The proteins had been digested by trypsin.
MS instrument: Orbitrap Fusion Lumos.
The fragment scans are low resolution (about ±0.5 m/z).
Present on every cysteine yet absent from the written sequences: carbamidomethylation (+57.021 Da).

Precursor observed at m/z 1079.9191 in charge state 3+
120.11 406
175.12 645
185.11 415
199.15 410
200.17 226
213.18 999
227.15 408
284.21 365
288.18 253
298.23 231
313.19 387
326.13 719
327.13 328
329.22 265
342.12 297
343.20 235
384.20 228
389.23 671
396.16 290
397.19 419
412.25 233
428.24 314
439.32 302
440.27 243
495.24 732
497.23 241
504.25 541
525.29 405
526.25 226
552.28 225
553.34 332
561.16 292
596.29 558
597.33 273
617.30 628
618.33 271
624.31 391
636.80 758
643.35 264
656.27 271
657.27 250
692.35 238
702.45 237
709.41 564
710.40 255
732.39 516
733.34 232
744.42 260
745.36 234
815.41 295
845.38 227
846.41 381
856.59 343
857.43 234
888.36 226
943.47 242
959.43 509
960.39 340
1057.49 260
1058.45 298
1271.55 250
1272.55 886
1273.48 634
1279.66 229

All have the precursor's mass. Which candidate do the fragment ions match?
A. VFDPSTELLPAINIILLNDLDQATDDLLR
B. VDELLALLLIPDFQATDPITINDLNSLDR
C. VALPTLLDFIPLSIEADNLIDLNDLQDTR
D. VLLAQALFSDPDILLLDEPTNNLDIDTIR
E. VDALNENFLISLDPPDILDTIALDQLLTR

The answer is VLLAQALFSDPDILLLDEPTNNLDIDTIR, option D. A count of matched b and y ions gives 3 for A, 2 for B, 2 for C, 19 for D and 3 for E.

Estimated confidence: good
Fragment ions:
- 120.11: imm F
- 175.12: y(1)
- 185.11: a(2)
- 213.18: b(2)
- 288.18: y(2)
- 298.23: a(3)
- 326.13: b(3)
- 389.23: y(3)
- 397.19: b(4)
- 504.25: y(4)
- 525.29: b(5)
- 596.29: b(6)
- 597.33: b(6) isotope
- 617.30: y(5)
- 618.33: y(5) isotope
- 692.35: b(7)-NH3 or b(13) 2+
- 709.41: b(7)
- 710.40: b(7) isotope
- 732.39: y(6)
- 733.34: y(6) isotope
- 845.38: y(7)
- 856.59: b(8)
- 857.43: b(8) isotope
- 943.47: b(9)
- 959.43: y(8)
- 960.39: y(8) isotope
- 1058.45: b(10)
- 1271.55: y(11)